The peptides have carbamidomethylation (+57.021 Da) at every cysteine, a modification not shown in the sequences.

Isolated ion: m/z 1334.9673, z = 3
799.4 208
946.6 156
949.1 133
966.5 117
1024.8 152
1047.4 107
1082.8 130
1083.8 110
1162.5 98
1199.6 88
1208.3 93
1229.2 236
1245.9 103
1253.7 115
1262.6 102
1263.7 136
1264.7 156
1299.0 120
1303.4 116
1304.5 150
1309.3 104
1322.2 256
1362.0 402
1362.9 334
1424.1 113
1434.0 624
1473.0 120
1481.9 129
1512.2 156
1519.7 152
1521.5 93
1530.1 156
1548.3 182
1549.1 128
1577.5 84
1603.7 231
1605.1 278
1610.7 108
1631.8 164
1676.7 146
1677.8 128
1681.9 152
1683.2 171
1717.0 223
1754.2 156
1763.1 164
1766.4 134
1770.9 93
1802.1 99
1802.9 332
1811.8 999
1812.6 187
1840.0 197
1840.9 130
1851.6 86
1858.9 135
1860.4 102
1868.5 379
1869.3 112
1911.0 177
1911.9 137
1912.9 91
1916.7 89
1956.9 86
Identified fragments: 799.4 (y8), 946.6 (y9), 966.5 (b9), 1024.8 (y19++), 1047.4 (b19++), 1082.8 (b20++), 1162.5 (y21++), 1245.9 (y35+++), 1362.0 (y13), 1362.9 (y13 iso1), 1473.0 (b27++), 1481.9 (b14 or y27-H2O++), 1519.7 (y28++), 1676.7 (y16), 1677.8 (y16 iso1), 1840.0 (y17), 1840.9 (y17 iso1), 1911.0 (y18), 1911.9 (y18 iso1)
Plausible peptides:
  HMNPCGVGIGDTIEQAFQHAYEADSQSIFGGIVALNR (90%)
Molecular formula: C173H264N50O56S2 | Calculated monoisotopic mass: 4001.8789 Da | Precursor mass error: +0.3 ppm | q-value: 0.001 | Protein match: Bifunctional purine biosynthesis protein PurH (purH, A6QFT1) | Residues: 256-292 | Precursor neutral mass: 4001.880 Da | Residues the ladder does not order: H1-M2, N3-I9, G10-A16, F17-Q18, E22-D24, S25-S27, G30-R37

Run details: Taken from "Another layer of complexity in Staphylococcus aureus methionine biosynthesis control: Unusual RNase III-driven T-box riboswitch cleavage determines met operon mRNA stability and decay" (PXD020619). Sample organism: Staphylococcus aureus subsp. aureus str. Newman. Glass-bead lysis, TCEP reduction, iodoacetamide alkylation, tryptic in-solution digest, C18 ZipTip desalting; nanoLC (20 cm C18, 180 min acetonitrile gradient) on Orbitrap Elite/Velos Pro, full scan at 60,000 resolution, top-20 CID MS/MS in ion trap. Recorded for this sample: strain: Newman; material: cells; medium: chemically defined medium without methionine; treatment: methionine addition after methionine deprivation; dose: 10 mM methionine; time: 240 min after methionine addition; method: Orbitrap Elite, label-free. Proteolysis: trypsin. MS/MS fragmentation: CID. Fragment tolerance: 0.5 m/z.